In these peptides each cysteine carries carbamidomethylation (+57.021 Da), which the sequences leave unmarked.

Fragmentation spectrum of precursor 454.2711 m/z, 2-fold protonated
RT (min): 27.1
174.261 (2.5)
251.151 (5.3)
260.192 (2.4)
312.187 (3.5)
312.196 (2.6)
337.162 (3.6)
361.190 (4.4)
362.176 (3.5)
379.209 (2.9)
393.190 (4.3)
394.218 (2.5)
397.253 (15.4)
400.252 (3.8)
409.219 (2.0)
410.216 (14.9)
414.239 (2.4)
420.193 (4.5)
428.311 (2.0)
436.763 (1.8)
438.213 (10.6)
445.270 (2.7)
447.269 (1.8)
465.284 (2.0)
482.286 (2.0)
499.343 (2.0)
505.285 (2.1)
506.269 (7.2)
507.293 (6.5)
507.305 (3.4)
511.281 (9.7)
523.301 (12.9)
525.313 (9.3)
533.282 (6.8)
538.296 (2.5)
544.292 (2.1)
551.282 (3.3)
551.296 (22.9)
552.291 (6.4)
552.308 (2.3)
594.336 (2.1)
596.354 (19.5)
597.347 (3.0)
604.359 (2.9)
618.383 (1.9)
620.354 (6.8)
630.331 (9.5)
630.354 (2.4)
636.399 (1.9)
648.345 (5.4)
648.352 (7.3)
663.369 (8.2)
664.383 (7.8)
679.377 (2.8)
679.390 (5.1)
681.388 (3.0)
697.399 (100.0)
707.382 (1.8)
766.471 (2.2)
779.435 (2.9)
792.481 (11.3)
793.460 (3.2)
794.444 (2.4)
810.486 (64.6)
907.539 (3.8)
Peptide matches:
  PLTAQHLK: 0.99
Modifications: none
Calculated monoisotopic mass: 906.5287 Da
Matched intensity: 59%
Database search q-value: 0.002
Measured neutral mass: 906.528 Da
Peak labels: 251.15 (int HL) | 260.19 (y2) | 312.20 (b3) | 337.16 (int AQH) | 379.21 (int QHL) | 397.25 (y3) | 445.27 (parent-H2O^2) | 507.31 (y4-H2O) | 511.28 (b5) | 525.31 (y4) | 596.35 (y5) | 620.35 (a6) | 630.33 (b6-H2O) | 648.35 (b6) | 679.39 (y6-H2O) | 697.40 (y6) | 792.48 (y7-H2O) | 793.46 (y7-NH3) | 810.49 (y7) | 907.54 (parent)

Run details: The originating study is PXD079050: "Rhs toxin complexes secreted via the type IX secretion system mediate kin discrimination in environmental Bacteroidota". This one is from Chryseobacterium nematophagum. Conditions of this sample: material: culture supernatant (secreted proteins); genotype: wild type; time: overnight culture; extract: TCA precipitation. The protease used was trypsin. What were the spectra measured on? timsTOF HT.